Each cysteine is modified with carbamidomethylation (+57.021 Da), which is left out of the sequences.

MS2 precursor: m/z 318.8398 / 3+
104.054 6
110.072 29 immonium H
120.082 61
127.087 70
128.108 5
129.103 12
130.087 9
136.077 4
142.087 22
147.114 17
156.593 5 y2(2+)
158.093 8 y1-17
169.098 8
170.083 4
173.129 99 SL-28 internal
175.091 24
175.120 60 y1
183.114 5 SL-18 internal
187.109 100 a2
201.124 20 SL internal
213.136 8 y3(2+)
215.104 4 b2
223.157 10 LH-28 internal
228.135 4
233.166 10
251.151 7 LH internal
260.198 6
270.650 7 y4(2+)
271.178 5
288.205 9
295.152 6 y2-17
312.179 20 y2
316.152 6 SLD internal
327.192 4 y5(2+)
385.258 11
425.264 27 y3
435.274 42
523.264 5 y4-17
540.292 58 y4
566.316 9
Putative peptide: DVSLDLHR
Certainty: 99%
PTMs: none
Formula: C40H67N13O14
Mass error: +4.7 ppm
Matched intensity: 59%
Backbone bonds with an ion: 6 of 7
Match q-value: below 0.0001
Stretches of unproven order: D1-V2

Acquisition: Derived from Candida albicans. Experimental condition: material: isolated mitochondria; extract: FASP trypsin digest. The digestion used trypsin. Fragmentation was carried out by HCD, with LTQ Orbitrap Elite as the instrument.